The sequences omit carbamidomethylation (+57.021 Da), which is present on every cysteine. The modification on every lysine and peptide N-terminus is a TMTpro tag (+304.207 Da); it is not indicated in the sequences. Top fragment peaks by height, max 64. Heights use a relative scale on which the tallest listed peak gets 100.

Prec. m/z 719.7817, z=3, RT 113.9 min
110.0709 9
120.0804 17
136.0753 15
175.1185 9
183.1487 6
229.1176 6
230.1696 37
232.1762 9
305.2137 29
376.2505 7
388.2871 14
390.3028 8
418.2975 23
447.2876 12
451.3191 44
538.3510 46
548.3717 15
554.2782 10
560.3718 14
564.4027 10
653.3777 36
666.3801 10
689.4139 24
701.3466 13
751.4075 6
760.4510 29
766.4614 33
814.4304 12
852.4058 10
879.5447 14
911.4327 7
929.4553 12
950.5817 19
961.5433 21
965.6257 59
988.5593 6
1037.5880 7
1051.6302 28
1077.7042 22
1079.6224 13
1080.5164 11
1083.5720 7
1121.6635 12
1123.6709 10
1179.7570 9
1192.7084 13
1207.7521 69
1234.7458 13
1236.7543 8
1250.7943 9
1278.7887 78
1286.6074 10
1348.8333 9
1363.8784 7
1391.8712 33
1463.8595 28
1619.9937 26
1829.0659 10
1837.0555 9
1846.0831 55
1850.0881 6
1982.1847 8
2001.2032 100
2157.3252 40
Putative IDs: {"LKDLEALLN[+0.9840]SK": "99%"}
Mods: deamidation on N9
Precursor error: -0.2 ppm
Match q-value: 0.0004
Source protein: Prelamin-A/C (Lmna, P48678)
Location: 134-144
Species: Mus musculus
Observed mass: 2156.323 Da
Peak identities: 305.21: whole tag, 390.30: a1, 418.30: b1, 451.32: y1, 538.35: y2, 653.38: y3, 766.46: y4, 879.54: y5, 950.58: y6, 965.63: b3, 1079.62: y7, 1179.76: a5, 1192.71: y8, 1207.75: b5, 1250.79: a6, 1278.79: b6, 1363.88: a7, 1391.87: b7, 1619.99: b9, 2157.33: p

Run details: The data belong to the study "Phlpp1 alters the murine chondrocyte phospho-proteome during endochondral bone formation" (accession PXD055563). Sample species: Mus musculus. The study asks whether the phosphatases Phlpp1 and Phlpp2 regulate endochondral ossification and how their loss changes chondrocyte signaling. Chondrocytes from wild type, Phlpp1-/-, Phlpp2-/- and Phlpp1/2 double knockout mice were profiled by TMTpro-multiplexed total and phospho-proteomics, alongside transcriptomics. Sample conditions: material: chondrocytes; extract: total protein (unenriched); fraction: 03. Digestion was done with trypsin. Mass spectrometer used: Orbitrap Fusion Lumos.